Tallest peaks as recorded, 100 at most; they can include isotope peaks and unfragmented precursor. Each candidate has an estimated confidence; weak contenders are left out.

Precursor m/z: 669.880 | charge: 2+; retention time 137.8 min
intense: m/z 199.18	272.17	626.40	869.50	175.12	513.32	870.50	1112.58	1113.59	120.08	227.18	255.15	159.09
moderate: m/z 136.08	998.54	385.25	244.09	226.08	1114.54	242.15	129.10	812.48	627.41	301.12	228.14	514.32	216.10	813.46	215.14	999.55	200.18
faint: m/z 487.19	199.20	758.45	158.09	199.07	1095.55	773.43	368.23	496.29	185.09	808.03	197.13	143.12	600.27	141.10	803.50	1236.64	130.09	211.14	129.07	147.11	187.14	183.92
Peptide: LLNEGWLQIPR [0.99]
Monoisotopic mass: 1337.7456 Da
Matched intensity: 75%
Backbone bonds with an ion: 9 of 10
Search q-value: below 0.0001
Organism: Proteus mirabilis
Measured neutral mass: 1337.745 Da
Interpreted peaks: y1 at 175.12, y2 at 272.17, y3 at 385.25, y4 at 513.32, y5 at 626.40, y6 at 812.48, y7 at 869.50, y8 at 998.54, y9 at 1112.58, b2 at 227.18, y1-NH3 at 158.09, y2-NH3 at 255.15, y3-NH3 at 368.23, y4-NH3 at 496.29, y9-NH3 at 1095.55, a2 at 199.18, IP internal at 211.14, NE-CO internal at 216.10, NE-H2O internal at 226.08, LN internal at 228.14, LQ internal at 242.15, NE internal at 244.09, NEG internal at 301.12, imm W at 159.09, a2 iso1 at 200.18, y4 iso1 at 514.32, y5 iso1 at 627.41, y7 iso1 at 870.50, y9 iso1 at 1113.59

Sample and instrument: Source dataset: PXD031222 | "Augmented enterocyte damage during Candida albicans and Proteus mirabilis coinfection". Organisms in this study: Candida albicans and Proteus mirabilis HI4320. The study asks why coinfection of enterocytes with Candida albicans and Proteus mirabilis causes more host cell damage than either microbe alone. For proteomics, P. mirabilis was grown in plain cell culture medium (KBM) or in Candida-conditioned KBM (CCM) for 5 h. Bacterial pellets (proteome) and supernatants (secretome) were analysed to compare hemolysin HpmA abundance. Conditions of this sample: strain: HI4320; medium: KBM cell culture medium; treatment: none (unconditioned medium); time: 5 h. Digested with trypsin. Instrument for these spectra: Q Exactive HF.